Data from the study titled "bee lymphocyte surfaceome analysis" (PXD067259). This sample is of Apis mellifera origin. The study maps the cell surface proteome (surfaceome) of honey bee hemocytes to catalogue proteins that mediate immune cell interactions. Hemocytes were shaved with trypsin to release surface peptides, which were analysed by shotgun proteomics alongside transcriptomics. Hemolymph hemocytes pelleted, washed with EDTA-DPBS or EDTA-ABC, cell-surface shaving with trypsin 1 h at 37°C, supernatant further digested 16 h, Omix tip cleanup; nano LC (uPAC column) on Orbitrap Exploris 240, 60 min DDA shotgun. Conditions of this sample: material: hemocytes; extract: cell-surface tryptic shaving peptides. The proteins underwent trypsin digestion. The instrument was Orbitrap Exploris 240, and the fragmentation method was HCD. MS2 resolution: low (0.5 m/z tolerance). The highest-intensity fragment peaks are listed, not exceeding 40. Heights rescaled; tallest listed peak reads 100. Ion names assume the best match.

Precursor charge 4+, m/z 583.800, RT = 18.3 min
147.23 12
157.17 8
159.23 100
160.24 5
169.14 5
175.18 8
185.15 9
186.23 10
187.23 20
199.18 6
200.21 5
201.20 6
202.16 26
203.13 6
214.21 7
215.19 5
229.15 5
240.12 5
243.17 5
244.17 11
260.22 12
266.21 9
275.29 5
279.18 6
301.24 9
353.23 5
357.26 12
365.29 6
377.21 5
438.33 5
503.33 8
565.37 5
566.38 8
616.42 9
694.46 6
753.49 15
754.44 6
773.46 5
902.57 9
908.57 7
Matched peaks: 147.23 y1; 275.29 y2; 503.33 y4; 616.42 y5; 753.49 y6; 773.46 y13++; 187.23 b2; 244.17 b5++; 301.24 b6++; 169.14 b2-H2O; 159.23 a2; 754.44 y6 13C
Proposed peptides:
1. SVSNVNSVHTNINNVHLNNQK - probable
Theoretical neutral mass: 2331.1680 Da
Share of listed intensity explained: 49%
Bonds covered: 9 of 20
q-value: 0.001
Source protein: Zinc finger protein-like 1 homolog (411081, A0A7M7R6X3)
Measured neutral mass: 2331.171 Da
Order not shown by the fragments: S1-V2, S3-V5, S7-V8, H9-V15